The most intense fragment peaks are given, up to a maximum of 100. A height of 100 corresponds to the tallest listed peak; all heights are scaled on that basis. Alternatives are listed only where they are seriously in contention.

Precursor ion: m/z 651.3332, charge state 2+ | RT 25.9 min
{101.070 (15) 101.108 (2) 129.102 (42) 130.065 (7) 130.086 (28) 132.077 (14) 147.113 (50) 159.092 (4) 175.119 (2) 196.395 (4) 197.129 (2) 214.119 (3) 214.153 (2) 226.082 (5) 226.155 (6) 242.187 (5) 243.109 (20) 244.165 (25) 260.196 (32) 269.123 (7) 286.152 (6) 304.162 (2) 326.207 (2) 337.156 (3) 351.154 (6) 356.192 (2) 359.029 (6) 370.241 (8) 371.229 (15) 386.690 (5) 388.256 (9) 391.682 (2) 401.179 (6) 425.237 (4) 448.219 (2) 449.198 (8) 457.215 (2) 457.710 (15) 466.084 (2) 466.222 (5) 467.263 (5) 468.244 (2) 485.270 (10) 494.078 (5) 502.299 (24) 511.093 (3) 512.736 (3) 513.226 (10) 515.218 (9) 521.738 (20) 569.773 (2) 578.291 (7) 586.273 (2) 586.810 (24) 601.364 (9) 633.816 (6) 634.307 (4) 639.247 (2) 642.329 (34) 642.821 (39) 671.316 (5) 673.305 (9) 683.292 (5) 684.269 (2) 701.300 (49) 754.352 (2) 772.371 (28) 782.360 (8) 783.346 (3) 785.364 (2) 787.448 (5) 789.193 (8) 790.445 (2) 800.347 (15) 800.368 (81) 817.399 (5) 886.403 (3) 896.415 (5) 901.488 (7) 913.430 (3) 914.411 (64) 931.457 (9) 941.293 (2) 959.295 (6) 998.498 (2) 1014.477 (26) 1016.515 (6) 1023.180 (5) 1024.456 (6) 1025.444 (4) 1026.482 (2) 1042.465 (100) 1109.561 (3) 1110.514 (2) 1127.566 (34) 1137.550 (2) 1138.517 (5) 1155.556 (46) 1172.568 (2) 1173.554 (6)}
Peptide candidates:
1. ERDNWVNQLK	99%
PTMs: none
Formula: C56H88N18O18
Monoisotopic mass: 1300.6524 Da
Bonds covered: 9 of 9
Protein: PH domain-containing protein (SMACR_00211, A0A8S9A1B3)
Measured neutral mass: 1300.652 Da
Peaks accounted for: {"1042.465": "b8", "800.368": "b6", "914.411": "b7", "147.113": "y1", "701.300": "b5", "1155.556": "b9", "129.102": "y1-H2O", "642.821": "prec-NH3++", "642.329": "prec-H2O++", "1127.566": "a9", "260.196": "y2", "772.371": "a6", "130.086": "y1-NH3", "1014.477": "a8", "502.299": "y4", "586.810": "y9++", "243.109": "internal-NQ", "521.738": "b8++", "457.710": "b7++", "101.070": "imm(Q)", "371.229": "y3-NH3", "513.226": "b8-NH3++", "485.270": "y4-NH3", "388.256": "y3", "601.364": "y5", "515.218": "b4", "673.305": "a5", "782.360": "b6-H2O", "449.198": "b7-NH3++", "901.488": "y7", "269.123": "b2-NH3", "1016.515": "y8", "351.154": "b5++", "286.152": "b2", "1024.456": "b8-H2O", "401.179": "b3", "242.187": "y2-H2O", "683.292": "b5-H2O", "787.448": "y6", "1138.517": "b9-NH3", "1025.444": "b8-NH3", "159.092": "imm(W)", "783.346": "b6-NH3", "214.119": "internal-VN", "512.736": "b8-H2O++", "356.192": "internal-NQL", "998.498": "y8-H2O", "101.108": "imm(K)", "1137.550": "b9-H2O", "391.682": "b6-H2O++", "569.773": "b9-NH3++", "684.269": "b5-NH3"}

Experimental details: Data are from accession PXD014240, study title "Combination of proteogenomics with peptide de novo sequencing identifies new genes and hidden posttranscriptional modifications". The specimen is from Sordaria macrospora. Sample details: strain: R19027 (wild type); genotype: wild type; genome: PRJNA391581; material: mycelium; time: 7 days; medium: BMM liquid medium; method: trypsin digestion, pH 8. The enzyme used for digestion was trypsin.